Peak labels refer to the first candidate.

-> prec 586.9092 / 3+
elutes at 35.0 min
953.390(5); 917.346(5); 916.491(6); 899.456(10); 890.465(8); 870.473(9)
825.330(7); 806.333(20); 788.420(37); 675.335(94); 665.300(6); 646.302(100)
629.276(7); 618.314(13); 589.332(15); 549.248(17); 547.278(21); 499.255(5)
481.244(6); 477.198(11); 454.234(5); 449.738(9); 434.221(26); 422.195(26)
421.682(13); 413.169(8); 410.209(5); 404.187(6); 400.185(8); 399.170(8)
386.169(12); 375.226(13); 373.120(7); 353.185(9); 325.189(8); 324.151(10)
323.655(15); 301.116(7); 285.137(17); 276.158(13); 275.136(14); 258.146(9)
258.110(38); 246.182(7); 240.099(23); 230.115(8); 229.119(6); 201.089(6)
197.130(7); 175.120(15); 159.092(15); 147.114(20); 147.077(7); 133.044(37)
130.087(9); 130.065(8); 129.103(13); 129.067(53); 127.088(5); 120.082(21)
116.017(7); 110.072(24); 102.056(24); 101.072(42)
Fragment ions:
101.072 Q immonium
110.072 H immonium
120.082 F immonium
133.044 C(cam) immonium
159.092 W immonium
175.120 y1
285.137 b2
323.655 y5++
324.151 b5-H2O++
373.120 int. C(cam)PD
404.187 b3-H2O
413.169 b6++
422.195 b3
434.221 y3
477.198 b7++
549.248 y4
629.276 y5-NH3
646.302 y5
665.300 b5
806.333 y6
825.330 b6
953.390 b7
Sequences that fit:
#1 FHHWGC(cam)QC(cam)PDC(cam)VR, probability 99%
Mods: carbamidomethylation on C6, carbamidomethylation on C8 and carbamidomethylation on C11
Elemental formula: C74H103N25O20S3
Calculated mass: 1757.6973 Da
Precursor error: +4.8 ppm
Intensity explained: 42%
Bond coverage: 9 of 12
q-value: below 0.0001
From protein: Uncharacterized protein (CAALFM_C200760CA, Q5AD19)
Looks chimeric with: GAEQLGAGDVEK, 2+, precursor 587.29. Ions: b2 129.067, y1 147.114, b3 258.110, y2 276.158, y3 375.226, b4 386.169, b5 499.255, y5 547.278, y6 618.314, y7 675.335, y8 788.420

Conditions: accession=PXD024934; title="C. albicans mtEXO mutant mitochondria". The sample was taken from Candida albicans. Sample details: material: isolated mitochondria; extract: FASP trypsin digest. Digestion enzyme: trypsin. The peptide ions were fragmented by HCD; the mass spectrometer was LTQ Orbitrap Elite.